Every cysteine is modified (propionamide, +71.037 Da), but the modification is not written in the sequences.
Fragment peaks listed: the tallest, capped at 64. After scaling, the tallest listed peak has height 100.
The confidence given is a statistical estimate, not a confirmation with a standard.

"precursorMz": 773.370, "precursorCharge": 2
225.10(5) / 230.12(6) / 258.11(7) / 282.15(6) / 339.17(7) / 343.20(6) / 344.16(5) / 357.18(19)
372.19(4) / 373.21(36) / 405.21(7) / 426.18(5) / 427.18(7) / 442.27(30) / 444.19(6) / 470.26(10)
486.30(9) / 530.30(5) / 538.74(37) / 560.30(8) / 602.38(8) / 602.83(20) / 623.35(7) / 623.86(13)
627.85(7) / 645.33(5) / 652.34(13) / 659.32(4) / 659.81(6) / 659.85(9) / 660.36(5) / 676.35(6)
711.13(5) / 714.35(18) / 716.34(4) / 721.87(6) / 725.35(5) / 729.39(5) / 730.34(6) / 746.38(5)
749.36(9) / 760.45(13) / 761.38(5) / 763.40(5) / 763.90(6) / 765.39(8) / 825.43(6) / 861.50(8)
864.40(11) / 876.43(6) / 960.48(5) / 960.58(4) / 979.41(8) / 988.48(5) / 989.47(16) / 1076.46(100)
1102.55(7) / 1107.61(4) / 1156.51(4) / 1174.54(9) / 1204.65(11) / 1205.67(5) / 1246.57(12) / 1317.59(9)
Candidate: EVAGLPDDCAVTER
Confidence: 99%
Mods: only the fixed ones
Elemental formula: C63H104N18O25S
Theoretical neutral mass: 1544.7141 Da
Explained intensity: 41%
Bond coverage: 8 of 13
Source protein: Mevalonate kinase (MVK, Q03426)
Species: Homo sapiens
Annotation:
225.10(5) <?> / 230.12(6) <?> / 258.11(7) <?> / 282.15(6) <b3-18> / 339.17(7) <b4-18> / 343.20(6) <?> / 344.16(5) <?> / 357.18(19) <b4>
372.19(4) <?> / 373.21(36) <?> / 405.21(7) <y3> / 426.18(5) <?> / 427.18(7) <?> / 442.27(30) <a5> / 444.19(6) <?> / 470.26(10) <b5>
486.30(9) <?> / 530.30(5) <?> / 538.74(37) <y9^2> / 560.30(8) <?> / 602.38(8) <?> / 602.83(20) <?> / 623.35(7) <?> / 623.86(13) <?>
627.85(7) <?> / 645.33(5) <?> / 652.34(13) <?> / 659.32(4) <y12^2> / 659.81(6) <?> / 659.85(9) <?> / 660.36(5) <?> / 676.35(6) <?>
711.13(5) <?> / 714.35(18) <?> / 716.34(4) <?> / 721.87(6) <?> / 725.35(5) <?> / 729.39(5) <?> / 730.34(6) <?> / 746.38(5) <?>
749.36(9) <y6> / 760.45(13) <?> / 761.38(5) <?> / 763.40(5) <?> / 763.90(6) <?> / 765.39(8) <?> / 825.43(6) <?> / 861.50(8) <?>
864.40(11) <y7> / 876.43(6) <?> / 960.48(5) <?> / 960.58(4) <?> / 979.41(8) <y8> / 988.48(5) <?> / 989.47(16) <?> / 1076.46(100) <y9>
1102.55(7) <?> / 1107.61(4) <?> / 1156.51(4) <?> / 1174.54(9) <?> / 1204.65(11) <?> / 1205.67(5) <?> / 1246.57(12) <y11> / 1317.59(9) <y12>

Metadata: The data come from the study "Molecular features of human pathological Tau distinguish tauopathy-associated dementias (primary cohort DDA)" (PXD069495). The specimen is from Homo sapiens. Pathological Tau was isolated from post-mortem brains of people with different tauopathies (Alzheimer disease, familial AD, chronic traumatic encephalopathy, corticobasal degeneration, Pick's disease, progressive supranuclear palsy, dementia with Lewy bodies) and healthy controls to map disease-specific post-translational modifications. This subset holds data-dependent acquisition runs of sarkosyl-insoluble Tau fractions from Alzheimer disease and chronic traumatic encephalopathy cases. Experimental condition: material: cerebral cortex; clinical group: chronic traumatic encephalopathy; extract: sarkosyl-insoluble fraction. Cleavage enzyme: trypsin. Note that the instrument was timsTOF Pro.